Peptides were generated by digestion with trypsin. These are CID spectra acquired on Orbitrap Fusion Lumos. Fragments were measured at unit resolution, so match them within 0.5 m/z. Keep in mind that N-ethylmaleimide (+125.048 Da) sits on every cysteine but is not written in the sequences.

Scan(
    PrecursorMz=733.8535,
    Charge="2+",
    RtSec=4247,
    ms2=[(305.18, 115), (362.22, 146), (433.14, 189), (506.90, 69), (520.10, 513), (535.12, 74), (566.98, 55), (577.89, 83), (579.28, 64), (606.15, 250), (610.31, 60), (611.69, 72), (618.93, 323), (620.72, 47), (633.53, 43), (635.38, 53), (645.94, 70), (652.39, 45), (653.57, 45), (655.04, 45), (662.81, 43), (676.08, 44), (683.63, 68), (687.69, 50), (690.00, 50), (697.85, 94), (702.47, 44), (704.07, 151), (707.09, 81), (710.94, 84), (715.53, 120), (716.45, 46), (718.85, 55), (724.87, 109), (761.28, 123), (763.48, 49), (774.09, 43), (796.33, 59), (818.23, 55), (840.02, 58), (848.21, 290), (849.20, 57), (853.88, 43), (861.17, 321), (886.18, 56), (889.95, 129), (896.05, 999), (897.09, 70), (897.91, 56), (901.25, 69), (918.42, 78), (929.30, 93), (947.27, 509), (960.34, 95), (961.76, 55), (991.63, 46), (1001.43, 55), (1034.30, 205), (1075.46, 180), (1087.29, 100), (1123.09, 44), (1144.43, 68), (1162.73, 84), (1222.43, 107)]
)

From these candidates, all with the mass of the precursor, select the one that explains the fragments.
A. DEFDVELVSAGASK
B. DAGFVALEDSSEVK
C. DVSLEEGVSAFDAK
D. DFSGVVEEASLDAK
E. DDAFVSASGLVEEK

Final answer: A, DEFDVELVSAGASK.

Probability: 0.99
Interpreted peaks:
- 305.18: y3
- 362.22: y4
- 433.14: y5
- 506.90: b4
- 520.10: y6
- 606.15: b5
- 611.69: y12++
- 618.93: y7
- 707.09: a6
- 724.87: prec-H2O++
- 848.21: b7
- 849.20: b7 13C
- 861.17: y9
- 929.30: b8-H2O
- 947.27: b8
- 960.34: y10
- 1034.30: b9
- 1075.46: y11
- 1087.29: b10-H2O
- 1144.43: b11-H2O
- 1222.43: y12